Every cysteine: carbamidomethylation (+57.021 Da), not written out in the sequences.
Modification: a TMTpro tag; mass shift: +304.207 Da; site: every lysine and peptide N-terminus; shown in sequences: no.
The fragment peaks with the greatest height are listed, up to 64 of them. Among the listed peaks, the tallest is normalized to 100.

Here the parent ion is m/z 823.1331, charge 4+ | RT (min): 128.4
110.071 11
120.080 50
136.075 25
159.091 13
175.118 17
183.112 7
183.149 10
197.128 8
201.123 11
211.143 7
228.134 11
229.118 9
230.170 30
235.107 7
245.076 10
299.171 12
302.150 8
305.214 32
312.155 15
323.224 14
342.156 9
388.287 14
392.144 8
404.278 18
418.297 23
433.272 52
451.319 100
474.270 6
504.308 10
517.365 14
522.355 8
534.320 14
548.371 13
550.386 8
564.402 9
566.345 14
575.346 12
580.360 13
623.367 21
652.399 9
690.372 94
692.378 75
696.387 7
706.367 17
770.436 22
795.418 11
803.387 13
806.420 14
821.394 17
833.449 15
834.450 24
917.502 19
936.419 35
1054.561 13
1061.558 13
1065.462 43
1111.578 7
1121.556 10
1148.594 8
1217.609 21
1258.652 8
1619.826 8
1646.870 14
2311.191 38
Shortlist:
1. QTGDDDEVDDFEDFVFGHFFGDK - very high, 99%
Modified residues: only the fixed ones
Chemical formula: C136[13C]14H207N29[15N]4O50
Error: +0.4 ppm
Explained intensity: 42%
Backbone bonds with an ion: 15 of 22
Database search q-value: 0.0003
Source protein: Pre-B-cell leukemia transcription factor-interacting protein 1 (Pbxip1, Q3TVI8)
Location: 670-692
Species: Mus musculus
Precursor neutral mass: 3288.503 Da
Order not shown by the fragments: G3-D4, V8-E12, D13-V15
Peak annotations: [(451.319, "y1"), (566.345, "y2"), (623.367, "y3"), (770.436, "y4"), (917.502, "y5"), (1054.561, "y6"), (1111.578, "y7"), (1258.652, "y8"), (1619.826, "y11"), (433.272, "b1"), (534.320, "b2"), (706.367, "b4"), (821.394, "b5"), (936.419, "b6"), (1065.462, "b7"), (803.387, "b5-H2O"), (342.156, "int(FGH)"), (392.144, "int(DFE)"), (110.071, "immonium H"), (120.080, "immonium F"), (305.214, "tag ion")]

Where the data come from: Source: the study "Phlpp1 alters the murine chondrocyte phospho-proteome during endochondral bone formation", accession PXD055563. Taxonomy: Mus musculus. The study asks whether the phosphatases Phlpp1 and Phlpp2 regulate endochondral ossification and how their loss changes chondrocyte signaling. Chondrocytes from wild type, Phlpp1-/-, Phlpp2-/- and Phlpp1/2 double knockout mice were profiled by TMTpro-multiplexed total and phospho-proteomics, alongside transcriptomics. The sample: material: chondrocytes; extract: total protein (unenriched); fraction: 10. Proteins were subjected to digestion with trypsin. The experiment used Orbitrap Fusion Lumos as its mass spectrometer.